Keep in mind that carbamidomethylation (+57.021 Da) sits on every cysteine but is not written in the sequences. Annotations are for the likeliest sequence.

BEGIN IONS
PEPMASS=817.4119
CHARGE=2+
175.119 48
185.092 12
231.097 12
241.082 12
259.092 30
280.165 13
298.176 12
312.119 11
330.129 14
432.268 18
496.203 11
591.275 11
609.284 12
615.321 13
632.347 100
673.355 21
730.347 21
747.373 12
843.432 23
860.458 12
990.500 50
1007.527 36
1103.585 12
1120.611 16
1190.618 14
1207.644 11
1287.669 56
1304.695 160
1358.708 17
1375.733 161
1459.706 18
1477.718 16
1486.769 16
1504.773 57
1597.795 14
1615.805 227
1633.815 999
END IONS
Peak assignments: 175.119 is y_1, 185.092 is internal-PS, 231.097 is a_2, 241.082 is b_2-H2O, 259.092 is b_2, 280.165 is internal-PSI-H2O, 298.176 is internal-PSI, 312.119 is b_3-H2O, 330.129 is b_3, 432.268 is y_3, 496.203 is b_5-H2O, 609.284 is b_6-H2O, 615.321 is y_5-NH3, 632.347 is y_5, 673.355 is internal-PSIFLD, 747.373 is y_6, 843.432 is y_7-NH3, 860.458 is y_7, 990.500 is y_8-NH3, 1007.527 is y_8, 1103.585 is y_9-NH3, 1120.611 is y_9, 1190.618 is y_10-NH3, 1207.644 is y_10, 1287.669 is y_11-NH3, 1304.695 is y_11, 1358.708 is y_12-NH3, 1375.733 is y_12, 1459.706 is b_13, 1486.769 is y_13-H2O, 1504.773 is y_13, 1633.815 is parent
Rank 1: EEAPSIFLDAETRR - 0.99
Theoretical neutral mass: 1632.8107 Da; Share of listed intensity explained: 87%; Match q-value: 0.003

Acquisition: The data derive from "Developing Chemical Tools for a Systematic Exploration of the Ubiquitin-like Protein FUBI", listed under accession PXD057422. The sample was taken from Homo sapiens. Sample conditions: strain: HEK293T; material: cell lysate pulldown; extract: neutravidin affinity pulldown. enzyme=trypsin. Mass spectrometer: Orbitrap Exploris 480. Fragments with a clear isotope pattern were recalculated as singly charged ions.